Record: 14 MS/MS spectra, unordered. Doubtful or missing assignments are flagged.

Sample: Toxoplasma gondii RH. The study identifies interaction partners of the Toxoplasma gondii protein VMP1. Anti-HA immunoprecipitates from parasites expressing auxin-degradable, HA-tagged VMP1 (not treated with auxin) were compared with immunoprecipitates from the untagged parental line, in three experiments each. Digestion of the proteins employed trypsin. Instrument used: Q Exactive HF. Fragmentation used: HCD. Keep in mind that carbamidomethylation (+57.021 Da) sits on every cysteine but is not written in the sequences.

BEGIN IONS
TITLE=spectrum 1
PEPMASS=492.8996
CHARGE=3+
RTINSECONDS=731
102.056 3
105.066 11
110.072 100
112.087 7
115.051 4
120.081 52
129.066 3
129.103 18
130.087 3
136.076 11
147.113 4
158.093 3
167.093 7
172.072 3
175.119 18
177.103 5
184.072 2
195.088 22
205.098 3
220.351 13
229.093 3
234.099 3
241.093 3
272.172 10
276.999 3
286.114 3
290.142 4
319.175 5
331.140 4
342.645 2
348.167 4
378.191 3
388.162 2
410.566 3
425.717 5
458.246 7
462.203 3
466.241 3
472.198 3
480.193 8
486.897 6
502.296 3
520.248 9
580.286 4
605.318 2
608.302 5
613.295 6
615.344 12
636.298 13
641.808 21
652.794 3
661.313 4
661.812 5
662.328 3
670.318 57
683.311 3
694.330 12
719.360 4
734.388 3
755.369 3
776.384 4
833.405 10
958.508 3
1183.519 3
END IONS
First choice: unidentified

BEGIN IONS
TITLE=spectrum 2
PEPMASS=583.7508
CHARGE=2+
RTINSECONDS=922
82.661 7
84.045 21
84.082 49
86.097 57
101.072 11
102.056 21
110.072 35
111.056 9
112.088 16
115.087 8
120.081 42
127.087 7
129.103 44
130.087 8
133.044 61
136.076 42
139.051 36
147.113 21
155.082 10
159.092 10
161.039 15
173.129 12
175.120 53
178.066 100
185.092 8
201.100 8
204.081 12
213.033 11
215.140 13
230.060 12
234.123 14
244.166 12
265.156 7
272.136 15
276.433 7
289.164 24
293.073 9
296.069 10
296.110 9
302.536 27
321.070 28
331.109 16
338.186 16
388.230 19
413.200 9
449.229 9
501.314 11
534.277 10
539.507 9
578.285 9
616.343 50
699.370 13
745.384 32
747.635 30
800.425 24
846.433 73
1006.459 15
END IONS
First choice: CCTES[+27.9949]LVNR
Posterior probability: 0.90
Peak assignments:
84.045	E-H2O immonium
86.097	L/I immonium
102.056	E immonium
112.088	R-NH3 immonium
133.044	a1
175.120	y1
272.136	y2-NH3
289.164	y2
293.073	a2
321.070	b2
388.230	y3
501.314	y4
616.343	y5
745.384	y6
846.433	y7
1006.459	y8

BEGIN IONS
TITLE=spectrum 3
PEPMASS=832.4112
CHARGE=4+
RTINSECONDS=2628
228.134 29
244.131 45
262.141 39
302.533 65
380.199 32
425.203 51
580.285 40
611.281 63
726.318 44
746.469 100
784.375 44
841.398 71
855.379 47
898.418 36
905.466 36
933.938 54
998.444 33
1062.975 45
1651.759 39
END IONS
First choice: LASYLDKVQALEEANNDLEN[+0.9840]KIQDWYDK
Posterior probability: 0.40
Alternatives: LASYLDKVQALEEANNDLENKIQ[+0.9840]DWYDK, 0.30; LASYLDKVQALEEANN[+0.9840]DLENKIQDWYDK, 0.15; none of these, 0.15
The fragments leave the site open.
Peak assignments for the leading candidate:
228.134	internal VQ
244.131	y2-H2O
262.141	y2
425.203	y3
611.281	y4
726.318	y5
784.375	y12^2
841.398	y13^2
898.418	y14^2
933.938	y15^2
998.444	y16^2
1062.975	y17^2

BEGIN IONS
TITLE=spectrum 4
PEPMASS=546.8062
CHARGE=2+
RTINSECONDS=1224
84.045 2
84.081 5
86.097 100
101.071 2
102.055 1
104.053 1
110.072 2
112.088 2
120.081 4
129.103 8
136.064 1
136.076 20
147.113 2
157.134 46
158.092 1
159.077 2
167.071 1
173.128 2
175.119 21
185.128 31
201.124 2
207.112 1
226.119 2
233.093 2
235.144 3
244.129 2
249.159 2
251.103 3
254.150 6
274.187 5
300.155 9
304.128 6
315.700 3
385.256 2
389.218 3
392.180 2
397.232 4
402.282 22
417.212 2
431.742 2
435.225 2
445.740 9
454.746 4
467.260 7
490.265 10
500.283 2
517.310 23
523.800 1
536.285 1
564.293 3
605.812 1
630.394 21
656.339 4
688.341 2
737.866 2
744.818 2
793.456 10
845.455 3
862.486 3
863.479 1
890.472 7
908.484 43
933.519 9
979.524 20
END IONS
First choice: LAS[+27.9949]YLDKVR
Posterior probability: 0.90
Peak assignments:
84.081	K-NH3 immonium
86.097	L/I immonium
112.088	R-NH3 immonium
136.076	Y immonium
157.134	a2
158.092	y1-NH3
175.119	y1
185.128	b2
244.129	internal DK
274.187	y2
300.155	b3
315.700	y5^2
385.256	y3-NH3
392.180	internal S[+27.9949]YL
397.232	y6^2
402.282	y3
445.740	y7-H2O^2
454.746	y7^2
490.265	y8^2
500.283	y4-NH3
517.310	y4
630.394	y5
793.456	y6
890.472	y7-H2O
908.484	y7
979.524	y8

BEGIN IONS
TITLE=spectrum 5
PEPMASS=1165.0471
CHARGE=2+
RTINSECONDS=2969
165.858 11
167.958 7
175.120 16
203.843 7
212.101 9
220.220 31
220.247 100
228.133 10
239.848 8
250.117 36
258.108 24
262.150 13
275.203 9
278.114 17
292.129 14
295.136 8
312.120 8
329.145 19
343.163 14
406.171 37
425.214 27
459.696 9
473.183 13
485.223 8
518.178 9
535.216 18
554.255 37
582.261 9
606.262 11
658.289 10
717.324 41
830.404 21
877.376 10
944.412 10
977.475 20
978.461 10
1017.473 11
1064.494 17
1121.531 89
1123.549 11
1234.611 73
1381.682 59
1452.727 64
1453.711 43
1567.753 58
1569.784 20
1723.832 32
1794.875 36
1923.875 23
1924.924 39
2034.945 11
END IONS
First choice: NYQEAK[+27.9949]DAFLGSFLYEYSR
Posterior probability: 0.90
Peak assignments:
175.120	y1
228.133	internal AK[+27.9949]
250.117	a2
258.108	internal QE
262.150	y2
278.114	b2
292.129	internal YQ
329.145	internal QEA
343.163	internal AK[+27.9949]D
406.171	b3
425.214	y3
518.178	b4-NH3
535.216	b4
554.255	y4
606.262	b5
717.324	y5
830.404	y6
877.376	b7
944.412	b16-NH3^2
977.475	y7
1017.473	y17-H2O^2
1064.494	y8
1121.531	y9
1234.611	y10
1381.682	y11
1452.727	y12
1567.753	y13
1723.832	y14
1794.875	y15
2034.945	y17-NH3

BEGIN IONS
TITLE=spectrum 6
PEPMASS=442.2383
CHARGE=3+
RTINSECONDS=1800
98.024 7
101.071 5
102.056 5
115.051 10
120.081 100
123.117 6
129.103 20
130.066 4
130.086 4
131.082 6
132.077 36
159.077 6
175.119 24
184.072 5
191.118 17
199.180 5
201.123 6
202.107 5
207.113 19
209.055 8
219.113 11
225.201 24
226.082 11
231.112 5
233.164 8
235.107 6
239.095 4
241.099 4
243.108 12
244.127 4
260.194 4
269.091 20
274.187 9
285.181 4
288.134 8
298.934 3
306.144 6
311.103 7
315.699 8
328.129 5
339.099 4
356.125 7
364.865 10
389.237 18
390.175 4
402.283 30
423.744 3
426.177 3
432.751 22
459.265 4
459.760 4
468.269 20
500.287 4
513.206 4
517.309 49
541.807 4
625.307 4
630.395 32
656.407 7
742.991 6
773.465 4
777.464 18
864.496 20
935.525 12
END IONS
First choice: NQFASFIDKVR
Posterior probability: 0.99
Peak assignments:
101.071	Q immonium
120.081	F immonium
131.082	internal AS-CO
159.077	internal AS
175.119	y1
191.118	internal FA-CO
207.113	internal SF-CO
219.113	internal FA
226.082	b2-NH3
235.107	internal SF
243.108	b2
274.187	y2
288.134	internal FAS-H2O
306.144	internal FAS
315.699	y5^2
389.237	y6^2
390.175	b3
402.283	y3
423.744	y7-H2O^2
432.751	y7^2
459.265	y8-H2O^2
459.760	y8-NH3^2
468.269	y8^2
500.287	y4-NH3
517.309	y4
541.807	y9^2
630.395	y5
777.464	y6
864.496	y7
935.525	y8

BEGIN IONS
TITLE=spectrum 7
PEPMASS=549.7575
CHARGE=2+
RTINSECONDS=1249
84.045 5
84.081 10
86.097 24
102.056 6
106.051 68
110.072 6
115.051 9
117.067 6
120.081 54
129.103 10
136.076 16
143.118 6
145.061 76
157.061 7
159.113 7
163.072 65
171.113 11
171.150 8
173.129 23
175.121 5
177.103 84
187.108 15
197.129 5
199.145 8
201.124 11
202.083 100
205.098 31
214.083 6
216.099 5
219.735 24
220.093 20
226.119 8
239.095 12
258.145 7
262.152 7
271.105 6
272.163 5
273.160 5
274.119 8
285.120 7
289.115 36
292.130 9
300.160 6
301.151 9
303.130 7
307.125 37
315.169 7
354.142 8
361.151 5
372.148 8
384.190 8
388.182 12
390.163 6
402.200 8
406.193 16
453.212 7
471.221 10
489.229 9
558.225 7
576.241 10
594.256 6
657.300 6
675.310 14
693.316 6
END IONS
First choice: GFSSGSAVVSGGS
Posterior probability: 0.99
Peak assignments:
106.051	y1
115.051	internal GG
120.081	F immonium
143.118	internal AV-CO
145.061	y2-H2O
159.113	internal VS-CO
163.072	y2
171.113	internal AV
171.150	internal VV-CO
177.103	a2
187.108	internal VS
199.145	internal VV
202.083	y3-H2O
205.098	b2
216.099	internal GSA
220.093	y3
258.145	internal SAV
274.119	b3-H2O
289.115	y4-H2O
292.130	b3
301.151	internal VSGG
303.130	internal SGSA
307.125	y4
315.169	internal GSAV
361.151	b4-H2O
388.182	y5-H2O
406.193	y5
576.241	b7-H2O
594.256	b7
675.310	b8-H2O
693.316	b8

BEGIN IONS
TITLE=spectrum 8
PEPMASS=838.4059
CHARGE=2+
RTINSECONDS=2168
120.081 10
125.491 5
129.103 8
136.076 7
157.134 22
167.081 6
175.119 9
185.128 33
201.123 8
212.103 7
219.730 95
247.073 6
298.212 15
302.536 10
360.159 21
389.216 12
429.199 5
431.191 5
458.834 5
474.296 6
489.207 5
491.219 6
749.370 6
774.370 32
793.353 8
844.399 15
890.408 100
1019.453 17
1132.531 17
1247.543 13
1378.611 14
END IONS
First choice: AILMDLEPGTMDS[+27.9949]VR
Posterior probability: 0.85
Alternatives: none of these, 0.15
Peak assignments:
157.134	a2
175.119	y1
185.128	b2
247.073	internal MD
298.212	b3
360.159	internal LMD
389.216	y3
793.353	y7
890.408	y8
1019.453	y9
1132.531	y10
1247.543	y11
1378.611	y12

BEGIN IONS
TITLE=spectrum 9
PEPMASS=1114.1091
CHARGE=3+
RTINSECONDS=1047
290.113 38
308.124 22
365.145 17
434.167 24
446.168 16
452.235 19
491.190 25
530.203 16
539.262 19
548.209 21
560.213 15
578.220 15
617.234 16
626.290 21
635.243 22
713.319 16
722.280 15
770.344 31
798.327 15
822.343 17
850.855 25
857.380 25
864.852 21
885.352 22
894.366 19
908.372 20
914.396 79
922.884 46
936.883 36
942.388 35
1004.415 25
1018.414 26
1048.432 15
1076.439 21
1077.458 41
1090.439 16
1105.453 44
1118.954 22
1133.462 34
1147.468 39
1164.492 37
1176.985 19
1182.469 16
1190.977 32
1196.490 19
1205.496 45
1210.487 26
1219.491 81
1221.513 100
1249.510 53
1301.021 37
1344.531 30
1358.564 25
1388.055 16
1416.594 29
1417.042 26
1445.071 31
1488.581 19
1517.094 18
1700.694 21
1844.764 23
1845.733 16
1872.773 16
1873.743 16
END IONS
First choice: GSYGSGGSSYGSGGGS[+27.9949]YGSGGGGGGHGSYGSGSSSGGYR
Posterior probability: 0.45
Alternatives: GSYGSGGSSYGSGGGSYGS[+27.9949]GGGGGGHGSYGSGSSSGGYR, 0.20; GSYGSGGSSYGS[+27.9949]GGGSYGSGGGGGGHGSYGSGSSSGGYR, 0.20; none of these, 0.15
The fragments leave the site open.
Peak assignments for the leading candidate:
290.113	b3-H2O
308.124	b3
365.145	b4
434.167	b5-H2O
491.190	b6-H2O
539.262	y5
548.209	b7-H2O
626.290	y6
635.243	b8-H2O
713.319	y7
722.280	b9-H2O
770.344	y8
822.343	y19^2
850.855	y20^2
857.380	y9
885.352	b10-H2O
894.366	y21^2
914.396	y10
922.884	y22^2
1004.415	y23^2
1077.458	y11
1090.439	y25^2
1118.954	y26^2
1147.468	y27^2
1164.492	y12
1182.469	y28-NH3^2
1190.977	y28^2
1210.487	y29-H2O^2
1219.491	y29^2
1221.513	y13
1301.021	y30^2
1344.531	y31^2
1358.564	y14
1388.055	y32^2
1445.071	b35^2
1488.581	y35^2
1517.094	y36^2
1700.694	y20
1844.764	y22

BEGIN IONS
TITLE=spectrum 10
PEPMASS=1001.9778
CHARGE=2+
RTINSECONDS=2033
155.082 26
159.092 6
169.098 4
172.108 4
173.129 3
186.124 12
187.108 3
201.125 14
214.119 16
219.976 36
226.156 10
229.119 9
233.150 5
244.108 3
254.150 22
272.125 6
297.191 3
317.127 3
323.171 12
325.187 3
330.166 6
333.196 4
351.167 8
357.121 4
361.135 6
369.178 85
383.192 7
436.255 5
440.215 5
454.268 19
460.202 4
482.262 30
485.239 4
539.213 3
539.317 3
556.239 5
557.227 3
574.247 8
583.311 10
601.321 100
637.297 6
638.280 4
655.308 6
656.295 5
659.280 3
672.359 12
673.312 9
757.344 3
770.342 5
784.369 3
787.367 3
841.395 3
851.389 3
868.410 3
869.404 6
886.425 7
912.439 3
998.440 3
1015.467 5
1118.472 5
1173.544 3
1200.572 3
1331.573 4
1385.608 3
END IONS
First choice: NVSTGDVNVEMNAAPGVDLT
Posterior probability: 0.90
Peak assignments:
186.124	a2
214.119	b2
233.150	y2
254.150	internal PGV
272.125	internal GDV
317.127	internal MNA
325.187	internal APGV
330.166	y3-H2O
361.135	internal STGD
369.178	internal PGVD
482.262	internal PGVDL
556.239	b6-H2O
557.227	b6-NH3
574.247	b6
583.311	y6-H2O
601.321	y6
655.308	b7-H2O
656.295	b7-NH3
672.359	y7
673.312	b7
770.342	b8-NH3
787.367	b8
868.410	b9-H2O
869.404	b9-NH3
886.425	b9
998.440	b10-NH3
1015.467	b10
1331.573	b13
1385.608	b14-NH3

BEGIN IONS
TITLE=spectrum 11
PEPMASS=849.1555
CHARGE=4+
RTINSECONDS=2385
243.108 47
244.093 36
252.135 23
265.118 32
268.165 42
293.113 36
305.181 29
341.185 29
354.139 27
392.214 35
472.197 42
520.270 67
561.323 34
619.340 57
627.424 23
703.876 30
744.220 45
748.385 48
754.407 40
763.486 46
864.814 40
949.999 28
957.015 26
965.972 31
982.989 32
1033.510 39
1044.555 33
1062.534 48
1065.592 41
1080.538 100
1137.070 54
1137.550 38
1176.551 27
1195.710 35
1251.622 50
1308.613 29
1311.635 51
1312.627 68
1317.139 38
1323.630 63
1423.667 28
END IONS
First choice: KDIENQYETQITQ[+0.9840]IEHEVSSSGQEVQSSAK
Posterior probability: 0.15
Alternatives: KDIEN[+0.9840]QYETQITQIEHEVSSSGQEVQSSAK, 0.10; KDIENQYETQ[+0.9840]ITQIEHEVSSSGQEVQSSAK, 0.10; KDIENQYETQITQIEHEVSSSGQEVQSSAK with an M+1 precursor, 0.10; none of these, 0.55
Peak assignments for the leading candidate:
305.181	y3
392.214	y4
520.270	y5
619.340	y6
748.385	y7
965.972	y18^2
1137.070	y21^2
1176.551	y12-H2O
1323.630	b23^2

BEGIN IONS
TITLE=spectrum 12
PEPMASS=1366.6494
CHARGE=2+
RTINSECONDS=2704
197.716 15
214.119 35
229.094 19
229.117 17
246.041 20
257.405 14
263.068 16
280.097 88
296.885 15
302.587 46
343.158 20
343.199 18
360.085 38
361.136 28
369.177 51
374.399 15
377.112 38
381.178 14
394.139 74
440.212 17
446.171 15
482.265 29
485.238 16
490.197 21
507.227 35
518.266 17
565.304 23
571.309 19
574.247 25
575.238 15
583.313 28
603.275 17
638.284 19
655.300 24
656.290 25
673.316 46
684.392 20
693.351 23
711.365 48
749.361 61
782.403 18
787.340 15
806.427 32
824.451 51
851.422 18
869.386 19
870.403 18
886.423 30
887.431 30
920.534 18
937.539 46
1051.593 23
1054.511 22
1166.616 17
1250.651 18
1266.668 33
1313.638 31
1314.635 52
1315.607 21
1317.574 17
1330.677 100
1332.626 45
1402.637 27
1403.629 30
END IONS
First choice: NVSTGDVNVEMNAAPGVDLTQLLNNM[+15.9949]
Posterior probability: 0.90
Peak assignments:
214.119	b2
263.068	y2-NH3
280.097	y2
343.199	internal LTQ
361.136	internal STGD
369.177	internal PGVD
377.112	y3-NH3
394.139	y3
446.171	internal EMNA
482.265	internal PGVDL
490.197	y4-NH3
507.227	y4
574.247	b6
583.313	internal PGVDLT
603.275	y5-NH3
655.300	b7-H2O
656.290	b7-NH3
673.316	b7
886.423	b9
887.431	b9+i
1266.668	y12-CH4SO
1313.638	y12-NH3
1330.677	y12
1402.637	b14
1403.629	b14+i

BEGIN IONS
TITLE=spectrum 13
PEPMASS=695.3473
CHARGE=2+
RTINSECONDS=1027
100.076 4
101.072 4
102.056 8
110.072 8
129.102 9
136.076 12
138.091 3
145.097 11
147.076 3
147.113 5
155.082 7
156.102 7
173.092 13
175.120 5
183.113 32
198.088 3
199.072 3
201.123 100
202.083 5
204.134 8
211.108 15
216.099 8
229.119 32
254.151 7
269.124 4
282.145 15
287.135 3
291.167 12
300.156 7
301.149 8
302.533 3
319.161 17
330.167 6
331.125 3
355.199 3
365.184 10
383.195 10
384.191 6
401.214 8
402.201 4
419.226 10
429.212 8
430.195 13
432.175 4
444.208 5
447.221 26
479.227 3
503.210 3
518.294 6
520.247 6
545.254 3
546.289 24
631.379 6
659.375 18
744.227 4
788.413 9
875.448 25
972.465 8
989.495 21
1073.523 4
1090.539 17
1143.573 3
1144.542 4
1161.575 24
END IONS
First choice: EVATNSELVQS[+27.9949]GK
Posterior probability: 0.85
Alternatives: none of these, 0.15
Peak assignments:
101.072	Q immonium
102.056	a1
129.102	y1-H2O
145.097	internal AT-CO
147.113	y1
155.082	internal AT-H2O
173.092	internal AT
198.088	internal TN-H2O
201.123	a2
202.083	internal NS
204.134	y2
211.108	b2-H2O
216.099	internal TN
229.119	b2
269.124	internal ATN-H2O
282.145	b3-H2O
287.135	internal ATN
300.156	b3
301.149	y3-H2O
319.161	y3
330.167	internal SEL
331.125	internal NSE
383.195	b4-H2O
429.212	y4-H2O
430.195	y4-NH3
432.175	internal TNSE
444.208	internal NSEL
447.221	y4
546.289	y5
659.375	y6
788.413	y7
875.448	y8
972.465	y9-NH3
989.495	y9
1090.539	y10
1143.573	y11-H2O
1144.542	y11-NH3
1161.575	y11

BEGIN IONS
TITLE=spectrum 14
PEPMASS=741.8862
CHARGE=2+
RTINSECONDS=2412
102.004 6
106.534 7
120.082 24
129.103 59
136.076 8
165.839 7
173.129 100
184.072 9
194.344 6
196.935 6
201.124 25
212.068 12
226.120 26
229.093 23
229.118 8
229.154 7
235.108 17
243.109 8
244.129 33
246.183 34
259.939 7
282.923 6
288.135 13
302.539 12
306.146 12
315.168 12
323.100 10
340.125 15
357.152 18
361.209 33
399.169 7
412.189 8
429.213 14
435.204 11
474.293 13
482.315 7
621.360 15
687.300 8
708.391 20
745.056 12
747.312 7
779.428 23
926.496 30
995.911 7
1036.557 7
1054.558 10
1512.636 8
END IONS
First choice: SLNNQFASFIDKV
Posterior probability: 0.99
Peak assignments:
120.082	F immonium
173.129	a2
201.124	b2
229.093	internal NN
229.118	internal ID
229.154	y2-NH3
235.108	internal SF
243.109	internal NQ
244.129	internal DK
246.183	y2
288.135	internal FAS-H2O
306.146	internal FAS
315.168	b3
357.152	internal NNQ
361.209	y3
412.189	b4-NH3
429.213	b4
474.293	y4
621.360	y5
687.300	b6-NH3
708.391	y6
779.428	y7
926.496	y8
1036.557	y9-H2O
1054.558	y9